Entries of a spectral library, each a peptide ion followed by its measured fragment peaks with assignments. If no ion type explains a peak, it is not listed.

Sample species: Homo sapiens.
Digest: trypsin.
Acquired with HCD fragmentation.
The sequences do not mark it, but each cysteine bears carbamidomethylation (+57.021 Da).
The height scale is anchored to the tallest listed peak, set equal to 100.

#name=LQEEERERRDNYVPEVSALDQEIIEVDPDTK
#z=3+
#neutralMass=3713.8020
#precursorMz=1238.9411
Peak m/z  Intensity label
=============================
129.102   6         y1-H2O
130.086   2         y1-NH3
147.113   5         y1
213.086   1         DP internal
230.150   5         y2-H2O
248.161   23        y2
314.135   2         PDT internal
363.188   1         y3
442.231   7         y4-H2O
460.240   100       y4
575.267   6         y5
613.817   2         b9 2+
671.330   17        b10 2+
674.335   2         y6
728.349   2         b11 2+
803.379   5         y7
859.415   5         b13 2+
859.912   6         b13 2+ iso1
914.420   2         b7
916.460   2         y8
972.463   5         b15 2+
1215.100  27        b20 2+
1232.925  15        p-H2O 3+
1286.638  12        y11
1457.206  2         y25-NH3 2+
1521.240  2         b25 2+
1619.291  6         b27-H2O 2+
1619.771  13        b27-NH3 2+
1628.281  40        b27 2+
Est. probability: 99%

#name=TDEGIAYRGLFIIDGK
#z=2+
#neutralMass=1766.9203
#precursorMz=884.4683
Peak m/z  Intensity label
=============================
101.108   2         immonium K
102.055   2         immonium E
120.081   12        immonium F
129.102   31        y1-H2O
130.086   11        y1-NH3
136.076   18        immonium Y
147.113   22        y1
186.124   13        y2-H2O
187.072   2         EG internal
187.108   5         y2-NH3
189.087   4         a2
204.134   100       y2
217.082   13        b2
233.164   3         LF-CO internal
242.150   3         GIA internal
261.160   2         LF internal
301.151   7         y3-H2O
302.100   3         DEG internal
319.161   64        y3
346.123   4         b3
385.135   2         b4-H2O
403.146   14        b4
414.235   5         y4-H2O
432.245   35        y4
488.234   5         a5
516.230   4         b5
538.774   2         b10 2+
545.331   11        y5
587.272   2         b6
603.306   2         b11-H2O 2+
612.308   5         b11 2+
626.858   3         y11 2+
668.852   2         b12 2+
692.398   7         y6
711.909   13        y13 2+
767.423   5         y14-H2O 2+
767.928   5         y14-H2O 2+ iso1
776.432   42        y14 2+
833.944   2         y15 2+
834.440   3         y15 2+ iso1
875.463   14        p-H2O 2+
906.430   5         b8
963.453   2         b9
1018.607  3         y9
1048.538  3         a10
1076.531  11        b10
1181.676  6         y10
1195.609  4         a11
1223.606  24        b11
1235.673  2         y11-NH3
1252.706  12        y11
1308.695  12        a12
1336.692  31        b12
1421.776  10        a13
1422.788  11        a13 iso1
1449.776  22        b13
1564.801  35        b14
1621.828  6         b15
Est. probability: 99%

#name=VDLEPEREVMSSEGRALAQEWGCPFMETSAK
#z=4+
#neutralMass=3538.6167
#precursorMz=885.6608
Peak m/z  Intensity label
=============================
101.071   8         immonium Q
102.056   7         immonium E
104.053   8         immonium M
120.081   16        immonium F
129.103   11        y1-H2O
130.086   7         y1-NH3
133.043   18        immonium C(cam)
147.113   18        y1
159.092   78        immonium W
185.129   6         AL internal
201.124   7         y2-NH3
215.103   7         b2
217.134   10        PF-CO internal
245.129   10        PF internal
328.188   8         b3
404.141   7         WGC internal
406.230   9         y4
455.720   40        y8 2+
535.270   9         y5
535.738   21        y9 2+
657.283   4         y11 2+
666.313   16        y6
813.385   14        y7
821.409   4         b7-H2O
822.399   8         b7-NH3
824.061   8         b22 3+
893.420   4         b16 2+
910.434   100       y8
949.969   20        b17 2+
968.462   8         b8
985.487   21        b18 2+
1028.472  25        y27 3+
1049.517  22        b19 2+
1070.473  13        y9
1071.471  13        y9 iso1
1105.534  7         b20-NH3 2+
1114.036  82        b20 2+
1127.488  37        y10
1207.077  7         b21 2+
1207.574  13        b21 2+ iso1
1235.592  28        b22 2+
1313.558  9         y11
Est. probability: 99%